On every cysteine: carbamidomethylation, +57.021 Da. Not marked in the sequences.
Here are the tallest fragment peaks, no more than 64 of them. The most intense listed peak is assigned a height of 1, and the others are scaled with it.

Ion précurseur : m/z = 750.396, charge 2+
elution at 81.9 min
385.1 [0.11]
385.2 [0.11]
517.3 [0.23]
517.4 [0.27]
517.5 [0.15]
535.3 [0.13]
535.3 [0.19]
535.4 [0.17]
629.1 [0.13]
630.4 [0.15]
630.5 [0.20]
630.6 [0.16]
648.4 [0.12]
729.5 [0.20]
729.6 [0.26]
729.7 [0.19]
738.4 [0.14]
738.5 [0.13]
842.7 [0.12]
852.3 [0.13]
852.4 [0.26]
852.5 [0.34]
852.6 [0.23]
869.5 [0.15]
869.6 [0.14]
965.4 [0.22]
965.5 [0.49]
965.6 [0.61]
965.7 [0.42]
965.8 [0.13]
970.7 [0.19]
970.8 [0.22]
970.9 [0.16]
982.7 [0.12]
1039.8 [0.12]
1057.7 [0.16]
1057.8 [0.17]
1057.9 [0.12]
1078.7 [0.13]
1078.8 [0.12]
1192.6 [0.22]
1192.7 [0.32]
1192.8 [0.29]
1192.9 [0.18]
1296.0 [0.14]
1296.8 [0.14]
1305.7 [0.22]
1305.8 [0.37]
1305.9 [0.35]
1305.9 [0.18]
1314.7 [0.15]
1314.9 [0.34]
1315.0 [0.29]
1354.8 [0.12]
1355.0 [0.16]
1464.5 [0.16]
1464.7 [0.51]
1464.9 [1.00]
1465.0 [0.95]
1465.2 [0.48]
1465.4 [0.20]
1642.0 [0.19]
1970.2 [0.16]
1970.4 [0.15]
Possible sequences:
* GHLNILNFTDVEK, fairly confident
Formula: C67H106N18O21
Calculated mass: 1498.7780 Da
Bonds covered: 6 of 12
Ion assignments:
mz,ion
738.4,y6+
852.5,y7+ +N
965.6,y8+ +L
1078.7,y9+ +I
1192.7,y10+ +N
1305.8,y11+ +L
535.3,b5+
648.4,b6+ +L
517.4,b5-H2O+
630.5,b6-H2O+

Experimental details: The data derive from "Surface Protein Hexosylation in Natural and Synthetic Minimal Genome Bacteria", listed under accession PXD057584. The study covers Mycoplasmoides genitalium G37 and Mycoplasma mycoides subsp. capri str. GM12. Recorded for this sample: strain: JCVI-Syn3A; material: membrane-enriched cell fraction; genotype: synthetic minimal genome; medium: SP4 medium with 3 mg/mL maltose; time: stationary phase; extract: trypsin/Lys-C digest, C18 cleanup. Digestion: trypsin. Measured on LTQ Orbitrap Velos Pro. The fragment scans are low resolution (about ±0.5 m/z).